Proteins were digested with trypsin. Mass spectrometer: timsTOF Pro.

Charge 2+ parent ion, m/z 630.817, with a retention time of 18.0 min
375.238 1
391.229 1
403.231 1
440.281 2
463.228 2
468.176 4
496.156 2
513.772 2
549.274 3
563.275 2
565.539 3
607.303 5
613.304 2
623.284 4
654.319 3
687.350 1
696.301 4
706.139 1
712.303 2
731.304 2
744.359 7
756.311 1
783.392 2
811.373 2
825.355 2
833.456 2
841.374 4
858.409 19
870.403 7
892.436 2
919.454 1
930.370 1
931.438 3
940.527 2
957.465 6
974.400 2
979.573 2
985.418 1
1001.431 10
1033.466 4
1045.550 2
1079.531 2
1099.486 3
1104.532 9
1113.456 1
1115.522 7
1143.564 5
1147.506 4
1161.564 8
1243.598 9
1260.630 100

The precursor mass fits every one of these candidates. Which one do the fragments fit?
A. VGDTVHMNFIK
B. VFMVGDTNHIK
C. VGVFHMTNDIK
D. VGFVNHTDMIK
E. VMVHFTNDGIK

Candidate D, VGFVNHTDMIK. Tally of matched b and y ions: 3 for A, 2 for B, 5 for C, 9 for D and 2 for E.

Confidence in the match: 0.99
Fragment annotation: 391.229: y3, 403.231: b4, 468.176: int(NHTD), 607.303: y5, 654.319: b6, 744.359: y6, 841.374: y7-17, 858.409: y7, 870.403: b8, 957.465: y8, 1001.431: b9, 1104.532: y9, 1143.564: y10-18, 1161.564: y10, 1260.630: p